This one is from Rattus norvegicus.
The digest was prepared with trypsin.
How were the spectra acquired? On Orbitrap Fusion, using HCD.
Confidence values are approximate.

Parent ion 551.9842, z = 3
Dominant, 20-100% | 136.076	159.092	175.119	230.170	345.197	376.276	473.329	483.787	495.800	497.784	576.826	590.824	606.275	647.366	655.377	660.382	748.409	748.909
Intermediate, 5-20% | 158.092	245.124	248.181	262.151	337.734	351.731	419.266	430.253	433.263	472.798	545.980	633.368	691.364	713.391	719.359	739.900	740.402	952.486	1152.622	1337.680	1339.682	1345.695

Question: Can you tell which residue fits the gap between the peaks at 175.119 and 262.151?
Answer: Gap 87.032: serine (S), residue mass 87.032.

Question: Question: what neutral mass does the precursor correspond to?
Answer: Take the m/z, subtract 1.00728, multiply what remains by 3, and you get 1652.931 Da.

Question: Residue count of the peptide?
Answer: Its length is 9 residues.

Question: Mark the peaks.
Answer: y1 at 175.12 | y2 at 262.15 | y5 at 660.38 | y7 at 952.49 | y8 2+ at 655.38 | b1 at 345.20 | b2 2+ at 351.73 | b3 2+ at 433.26 | b4 2+ at 497.78 | b5 2+ at 590.82 | b6 2+ at 647.37 | y1-NH3 at 158.09 | y2-NH3 at 245.12 | precursor-H2O 3+ at 545.98 | imm. Y at 136.08 | imm. W at 159.09 | tag ion at 230.17

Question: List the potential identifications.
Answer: [TMT6plex]-DK[TMT6plex]YEWLVSR
Est. probability: 99%

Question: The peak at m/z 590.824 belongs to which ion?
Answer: The peak at m/z 590.824 is assigned to b5 2+, which represents the first 5 residues (DKYEW), charge 2+.

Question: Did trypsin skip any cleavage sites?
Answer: Count: 1. Location: after K2.

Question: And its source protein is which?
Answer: Rho GTPase-activating protein 35 (Arhgap35, P81128), residues 275 to 283 (not unique: other genes encoding it, 1).